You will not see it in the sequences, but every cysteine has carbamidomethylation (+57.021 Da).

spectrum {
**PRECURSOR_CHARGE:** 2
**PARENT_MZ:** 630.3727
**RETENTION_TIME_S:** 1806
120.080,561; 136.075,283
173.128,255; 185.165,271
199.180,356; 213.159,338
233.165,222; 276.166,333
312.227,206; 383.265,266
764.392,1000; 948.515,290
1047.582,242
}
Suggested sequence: VLVAIPYIDTR
Estimated probability: 50%
Could also be: VLVALPYIDTR - 50%
These differ only by I and L, which have the same mass.
Precursor neutral mass: 1258.731 Da
Fragment assignments, assuming the first: 136.075 (imm(Y)) | 185.165 (a2) | 213.159 (b2) | 276.166 (y2) | 312.227 (b3) | 383.265 (b4) | 764.392 (y6) | 948.515 (y8) | 1047.582 (y9)

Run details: Conditions of this sample: material: biological traces on historical clothing; extract: SDS-PAGE single band, trypsin digest. Digestion was done with trypsin. These spectra were measured on Orbitrap Astral.